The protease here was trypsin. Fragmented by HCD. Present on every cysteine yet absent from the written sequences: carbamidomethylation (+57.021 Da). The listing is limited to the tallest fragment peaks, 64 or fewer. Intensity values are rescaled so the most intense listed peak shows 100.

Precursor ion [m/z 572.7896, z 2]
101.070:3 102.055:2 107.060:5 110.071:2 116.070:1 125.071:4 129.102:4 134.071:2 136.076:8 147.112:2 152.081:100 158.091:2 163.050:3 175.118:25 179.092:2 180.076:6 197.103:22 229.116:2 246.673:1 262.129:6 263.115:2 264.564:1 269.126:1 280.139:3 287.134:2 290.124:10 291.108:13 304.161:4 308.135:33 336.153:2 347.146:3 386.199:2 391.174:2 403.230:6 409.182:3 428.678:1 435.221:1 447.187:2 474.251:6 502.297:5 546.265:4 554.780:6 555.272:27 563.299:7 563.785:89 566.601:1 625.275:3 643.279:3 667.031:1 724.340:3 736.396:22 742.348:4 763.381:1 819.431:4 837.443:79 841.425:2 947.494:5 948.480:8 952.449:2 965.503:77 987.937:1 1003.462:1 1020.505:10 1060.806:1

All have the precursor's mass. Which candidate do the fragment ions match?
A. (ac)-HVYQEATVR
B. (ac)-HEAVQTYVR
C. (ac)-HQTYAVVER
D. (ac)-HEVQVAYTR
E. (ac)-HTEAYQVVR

The answer is C. Matched b and y ions stand at 3 for A, 3 for B, 13 for C, 3 for D and 3 for E.

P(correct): 99%
Fragment annotation:
152.081 a1
563.785 precursor-H2O++
837.443 y7
965.503 y8
308.135 b2
175.118 y1
736.396 y6
291.108 b2-NH3
290.124 b2-H2O
948.480 y8-NH3
136.076 imm(Y)
180.076 b1
474.251 y8-H2O++
403.230 y3
502.297 y4
947.494 y8-H2O
304.161 y2
742.348 b6
819.431 y7-H2O
280.139 a2
409.182 b3
643.279 b5
625.275 b5-H2O
101.070 imm(Q)
724.340 b6-H2O
386.199 y3-NH3
391.174 b3-H2O
287.134 y2-NH3
110.071 imm(H)
841.425 b7
158.091 y1-NH3
229.116 int VE
102.055 imm(E)
952.449 b8-H2O
336.153 int TYA
435.221 int TYAV